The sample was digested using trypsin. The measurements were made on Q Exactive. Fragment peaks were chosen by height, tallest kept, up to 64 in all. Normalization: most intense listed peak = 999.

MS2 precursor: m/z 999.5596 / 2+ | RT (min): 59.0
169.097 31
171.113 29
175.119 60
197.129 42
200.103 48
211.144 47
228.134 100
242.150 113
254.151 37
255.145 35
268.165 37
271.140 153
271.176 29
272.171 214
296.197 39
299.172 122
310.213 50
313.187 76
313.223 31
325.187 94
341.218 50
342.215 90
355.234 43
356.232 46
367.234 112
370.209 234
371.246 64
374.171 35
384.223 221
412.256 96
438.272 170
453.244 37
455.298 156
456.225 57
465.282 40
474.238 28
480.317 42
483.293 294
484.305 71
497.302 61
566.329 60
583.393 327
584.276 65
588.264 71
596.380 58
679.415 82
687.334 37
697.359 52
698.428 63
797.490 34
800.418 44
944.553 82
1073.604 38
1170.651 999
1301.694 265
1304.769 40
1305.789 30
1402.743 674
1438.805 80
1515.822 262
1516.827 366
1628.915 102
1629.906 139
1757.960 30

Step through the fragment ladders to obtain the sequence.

The precursor has m/z 999.5596 and charge 2+, which gives a neutral mass of 1997.105 Da.

The y series is read from the C-terminus and starts from water plus a proton (19.018):
y1 175.119: +156.101 = R
y2 272.171: +97.052 = P
y3 371.246: +99.075 = V
y5 583.393: +212.147 = a gap, perhaps L/I + V
y6 698.428: +115.035 = D
y7 797.490: +99.062 = V
y8 944.553: +147.063 = F
y9 1073.604: +129.051 = E
y10 1170.651: +97.047 = P
y11 1301.694: +131.043 = M
y12 1402.743: +101.049 = T
y13 1515.822: +113.079 = L/I
y14 1628.915: +113.093 = L/I
How far from the last y ion to MH+? 369.20 = an open gap

b series, read from the N-terminus, starting from a proton (1.007):
b? 242.150: +241.143 = a gap, perhaps L/I + Q
b? 299.172: +57.022 = G
b? 370.209: +71.037 = A
b? 483.293: +113.084 = L/I
b? 596.380: +113.087 = L/I

Combined: [241.143]GALLTMPEFVD[212.147]VPR. These steps give only the mass of each gap. L = Leu or Ile.

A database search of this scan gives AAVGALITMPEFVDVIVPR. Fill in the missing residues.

Gap 241.143 -> AAV (241.143)
Gap 212.147 -> VI (212.152)
Whole peptide: calculated 1997.102 Da, measured 1997.105.

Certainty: almost certain, 99%
Ion assignments: y1 = 175.119 | y2 = 272.171 | y3 = 371.246 | y5 = 583.393 | y6 = 698.428 | y7 = 797.490 | y8 = 944.553 | y9 = 1073.604 | y10 = 1170.651 | y11 = 1301.694 | y12 = 1402.743 | y13 = 1515.822 | y14 = 1628.915 | b3 = 242.150 | b4 = 299.172 | b5 = 370.209 | b6 = 483.293 | b7 = 596.380 | y2-NH3 = 255.145 | b6-H2O = 465.282 | b8-H2O = 679.415 | a4 = 271.176 | a5 = 342.215 | a6 = 455.298 | internal-AV = 171.113 | internal-VP = 197.129 | internal-AVG = 228.134 | internal-IVP = 310.213 | internal-VGAL = 341.218 | internal-GALI = 355.234 | internal-PEF = 374.171 | internal-PEFVD = 588.264 | internal-PEFVDV = 687.334 | y13 isotope = 1516.827 | y14 isotope = 1629.906